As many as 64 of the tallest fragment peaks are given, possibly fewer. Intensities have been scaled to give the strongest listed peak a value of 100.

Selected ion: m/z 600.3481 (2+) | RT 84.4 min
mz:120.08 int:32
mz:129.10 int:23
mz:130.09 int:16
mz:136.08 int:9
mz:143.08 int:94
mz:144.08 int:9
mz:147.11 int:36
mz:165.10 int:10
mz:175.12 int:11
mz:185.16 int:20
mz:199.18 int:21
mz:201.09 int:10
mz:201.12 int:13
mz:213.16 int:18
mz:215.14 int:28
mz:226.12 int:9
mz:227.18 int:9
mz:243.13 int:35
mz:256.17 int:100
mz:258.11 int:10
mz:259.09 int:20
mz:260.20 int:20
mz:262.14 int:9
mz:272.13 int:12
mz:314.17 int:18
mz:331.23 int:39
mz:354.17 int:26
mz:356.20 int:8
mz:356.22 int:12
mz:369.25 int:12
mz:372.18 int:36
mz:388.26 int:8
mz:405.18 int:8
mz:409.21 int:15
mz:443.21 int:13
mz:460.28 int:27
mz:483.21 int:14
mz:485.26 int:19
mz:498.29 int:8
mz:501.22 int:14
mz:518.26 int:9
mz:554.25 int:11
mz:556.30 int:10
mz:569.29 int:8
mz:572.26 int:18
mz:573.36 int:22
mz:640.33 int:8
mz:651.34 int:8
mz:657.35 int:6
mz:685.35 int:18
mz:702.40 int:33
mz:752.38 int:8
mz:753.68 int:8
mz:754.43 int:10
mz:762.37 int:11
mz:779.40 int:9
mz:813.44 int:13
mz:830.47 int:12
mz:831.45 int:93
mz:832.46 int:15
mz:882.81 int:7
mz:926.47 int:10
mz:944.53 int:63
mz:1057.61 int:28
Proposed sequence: [Carbamyl]-VLLEELEALK (prob. 0.99)
Modified residues: carbamylation on the N-terminus | Calculated mass: 1198.6809 Da | Backbone bonds with an ion: 9 of 9 | Observed mass: 1198.682 Da | Residues the ladder does not order: none
Ions assigned:
- 147.11: y_1
- 260.20: y_2
- 331.23: y_3
- 460.28: y_4
- 573.36: y_5
- 702.40: y_6
- 831.45: y_7
- 944.53: y_8
- 1057.61: y_9
- 143.08: b_1
- 256.17: b_2
- 369.25: b_3
- 498.29: b_4
- 129.10: y_1-H2O
- 130.09: y_1-NH3
- 199.18: int(LL-CO)
- 201.09: int(EA)
- 215.14: int(LE-CO)
- 227.18: int(LL)
- 243.13: int(LE)
- 259.09: int(EE)
- 314.17: int(LEA)
- 354.17: int(LEE-H2O)
- 356.22: int(LLE)
- 372.18: int(LEE)
- 443.21: int(ELEA)
- 485.26: int(LLEE)
- 501.22: int(EELE)

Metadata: Sampled organism(s): Homo sapiens. Sample details: clinical group: histologically normal; time: adult; material: monocytes; extract: basic reversed-phase peptide fractionation; method: basic reversed-phase fractionation, LTQ Orbitrap Elite; fraction: 14. Digestion was done with trypsin. The method of fragmentation was HCD.